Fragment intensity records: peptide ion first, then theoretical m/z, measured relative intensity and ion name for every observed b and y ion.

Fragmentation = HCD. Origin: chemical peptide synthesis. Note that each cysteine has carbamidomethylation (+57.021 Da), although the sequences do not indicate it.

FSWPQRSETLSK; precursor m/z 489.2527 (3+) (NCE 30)
  ion at 147.113, 8 = y1
  ion at 234.145, 13 = y2
  ion at 235.108, 8 = b2
  ion at 347.229, 2 = y3
  ion at 410.730, 1 = y7++
  ion at 448.277, 3 = y4
  ion at 474.759, 3 = y8++
  ion at 523.285, 100 = y9++
  ion at 616.325, 43 = y10++
  ion at 659.841, 44 = y11++
  ion at 664.351, 1 = y6
  ion at 948.511, 2 = y8
  ion at 1045.564, 9 = y9

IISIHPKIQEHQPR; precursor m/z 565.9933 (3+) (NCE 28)
  ion at 175.119, 6 = y1
  ion at 227.175, 18 = b2
  ion at 269.148, 2 = y4++
  ion at 272.172, 6 = y2
  ion at 314.207, 8 = b3
  ion at 400.230, 3 = y3
  ion at 454.241, 2 = y7++
  ion at 518.288, 3 = y8++
  ion at 537.289, 6 = y4
  ion at 564.350, 4 = b5
  ion at 566.815, 58 = y9++
  ion at 635.344, 32 = y10++
  ion at 666.332, 3 = y5
  ion at 691.886, 5 = y11++
  ion at 735.402, 100 = y12++
  ion at 791.944, 18 = y13++
  ion at 794.390, 4 = y6
  ion at 907.474, 3 = y7
  ion at 1035.569, 2 = y8
  ion at 1132.622, 15 = y9

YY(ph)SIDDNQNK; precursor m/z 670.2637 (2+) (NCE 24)
  ion at 147.113, 5 = y1
  ion at 261.156, 10 = y2
  ion at 389.214, 3 = y3
  ion at 407.100, 81 = b2
  ion at 494.132, 31 = b3
  ion at 503.257, 15 = y4
  ion at 588.732, 3 = y9++
  ion at 607.216, 15 = b4
  ion at 618.284, 21 = y5
  ion at 722.243, 16 = b5
  ion at 733.311, 56 = y6
  ion at 837.270, 8 = b6
  ion at 846.395, 18 = y7
  ion at 933.427, 100 = y8
  ion at 951.313, 3 = b7
  ion at 1079.372, 6 = b8
  ion at 1176.457, 19 = y9
  ion at 1193.415, 3 = b9

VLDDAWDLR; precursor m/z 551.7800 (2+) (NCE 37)
  ion at 175.119, 19 = y1
  ion at 213.160, 15 = b2
  ion at 288.203, 100 = y2
  ion at 328.187, 3 = b3
  ion at 403.230, 8 = y3
  ion at 589.309, 12 = y4
  ion at 660.346, 46 = y5
  ion at 775.373, 33 = y6
  ion at 890.400, 76 = y7
  ion at 1003.484, 21 = y8

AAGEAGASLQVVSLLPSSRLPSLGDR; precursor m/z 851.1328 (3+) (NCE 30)
  ion at 143.081, 12 = b2
  ion at 175.119, 21 = y1
  ion at 200.103, 17 = b3
  ion at 329.146, 23 = b4
  ion at 400.183, 10 = b5
  ion at 457.204, 8 = b6
  ion at 460.251, 2 = y4
  ion at 528.241, 6 = b7
  ion at 592.823, 19 = y11++
  ion at 615.273, 2 = b8
  ion at 644.336, 3 = y6
  ion at 649.365, 14 = y12++
  ion at 705.907, 7 = y13++
  ion at 749.423, 17 = y14++
  ion at 798.957, 30 = y15++
  ion at 848.491, 34 = y16++
  ion at 912.521, 50 = y17++
  ion at 913.521, 15 = y8
  ion at 955.484, 7 = b11
  ion at 969.063, 30 = y18++
  ion at 1012.579, 76 = y19++
  ion at 1048.097, 28 = y20++
  ion at 1076.608, 100 = y21++
  ion at 1112.126, 61 = y22++
  ion at 1205.158, 10 = y24++

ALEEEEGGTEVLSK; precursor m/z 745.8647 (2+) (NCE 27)
  ion at 147.113, 9 = y1
  ion at 185.128, 74 = b2
  ion at 234.145, 43 = y2
  ion at 314.171, 33 = b3
  ion at 347.229, 41 = y3
  ion at 443.214, 25 = b4
  ion at 446.297, 16 = y4
  ion at 524.761, 2 = y10++
  ion at 572.256, 19 = b5
  ion at 575.340, 11 = y5
  ion at 589.283, 2 = y11++
  ion at 653.804, 16 = y12++
  ion at 676.388, 11 = y6
  ion at 701.299, 14 = b6
  ion at 710.346, 6 = y13++
  ion at 733.409, 28 = y7
  ion at 758.320, 4 = b7
  ion at 790.430, 100 = y8
  ion at 815.342, 3 = b8
  ion at 916.389, 2 = b9
  ion at 919.473, 70 = y9
  ion at 1045.432, 3 = b10
  ion at 1048.516, 53 = y10
  ion at 1144.500, 6 = b11
  ion at 1177.558, 48 = y11
  ion at 1257.584, 3 = b12
  ion at 1306.601, 29 = y12

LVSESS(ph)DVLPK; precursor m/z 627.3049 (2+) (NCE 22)
  ion at 147.113, 2 = y1
  ion at 213.160, 43 = b2
  ion at 244.166, 35 = y2
  ion at 300.192, 6 = b3
  ion at 357.250, 14 = y3
  ion at 429.234, 2 = b4
  ion at 456.318, 4 = y4
  ion at 521.229, 37 = y9++
  ion at 570.763, 10 = y10++
  ion at 798.292, 4 = b7
  ion at 825.375, 9 = y7
  ion at 897.360, 5 = b8
  ion at 1010.444, 10 = b9
  ion at 1041.450, 100 = y9
  ion at 1140.518, 3 = y10

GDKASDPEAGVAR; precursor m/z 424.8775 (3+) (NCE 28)
  ion at 173.056, 2 = b2
  ion at 175.119, 8 = y1
  ion at 237.145, 6 = y5++
  ion at 246.156, 10 = y2
  ion at 287.627, 2 = b6++
  ion at 301.151, 2 = b3
  ion at 336.153, 12 = b7++
  ion at 345.224, 10 = y3
  ion at 350.193, 15 = y7++
  ion at 372.188, 6 = b4
  ion at 400.675, 7 = b8++
  ion at 402.246, 82 = y4
  ion at 436.193, 3 = b9++
  ion at 459.220, 6 = b5
  ion at 464.704, 1 = b10++
  ion at 473.283, 100 = y5
  ion at 574.247, 68 = b6
  ion at 602.326, 12 = y6
  ion at 671.299, 7 = b7
  ion at 699.378, 3 = y7
  ion at 800.342, 20 = b8

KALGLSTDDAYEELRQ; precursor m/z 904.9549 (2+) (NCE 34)
  ion at 147.076, 42 = y1
  ion at 200.139, 31 = b2
  ion at 303.178, 15 = y2
  ion at 313.223, 44 = b3
  ion at 370.245, 30 = b4
  ion at 416.262, 62 = y3
  ion at 483.329, 42 = b5
  ion at 545.304, 32 = y4
  ion at 570.361, 10 = b6
  ion at 620.278, 2 = y10++
  ion at 671.409, 2 = b7
  ion at 674.347, 32 = y5
  ion at 786.436, 9 = b8
  ion at 805.389, 5 = y14++
  ion at 831.920, 10 = b15++
  ion at 837.410, 31 = y6
  ion at 901.463, 7 = b9
  ion at 908.447, 100 = y7
  ion at 972.500, 6 = b10
  ion at 1023.474, 60 = y8
  ion at 1135.563, 4 = b11
  ion at 1138.501, 33 = y9
  ion at 1239.549, 46 = y10
  ion at 1264.606, 4 = b12
  ion at 1326.581, 95 = y11
  ion at 1393.648, 2 = b13
  ion at 1439.665, 15 = y12
  ion at 1496.686, 35 = y13
  ion at 1609.770, 7 = y14
  ion at 1680.807, 4 = y15

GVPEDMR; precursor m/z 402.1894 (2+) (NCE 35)
  ion at 157.097, 12 = b2
  ion at 175.119, 21 = y1
  ion at 306.159, 100 = y2
  ion at 324.145, 49 = y5++
  ion at 421.186, 25 = y3
  ion at 550.229, 55 = y4
  ion at 647.282, 37 = y5